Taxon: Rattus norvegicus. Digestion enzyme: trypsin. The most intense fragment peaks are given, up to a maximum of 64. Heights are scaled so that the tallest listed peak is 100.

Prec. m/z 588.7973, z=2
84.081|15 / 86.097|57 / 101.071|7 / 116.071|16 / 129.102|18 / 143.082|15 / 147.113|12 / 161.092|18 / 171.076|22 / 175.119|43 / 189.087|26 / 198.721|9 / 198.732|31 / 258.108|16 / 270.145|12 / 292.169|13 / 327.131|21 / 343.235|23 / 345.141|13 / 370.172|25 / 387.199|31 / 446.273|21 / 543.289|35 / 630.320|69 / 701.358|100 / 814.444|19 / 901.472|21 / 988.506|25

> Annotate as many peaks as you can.
701.358 -> y7, 630.320 -> y6, 86.097 -> Imm-L/I, 175.119 -> y1, 543.289 -> y5, 387.199 -> y3, 189.087 -> b2, 370.172 -> y3-17, 988.506 -> y10, 171.076 -> b2-18, 901.472 -> y9, 814.444 -> y8, 161.092 -> a2, 258.108 -> b3-18, 345.141 -> b4-18

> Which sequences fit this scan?
STSSLASGVPDR
Match confidence: near certain, 99%

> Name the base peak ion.
The m/z 701.358 peak is y7, meaning the last 7 residues (ASGVPDR), charge 1+.

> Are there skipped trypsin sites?
Missed cleavages: none.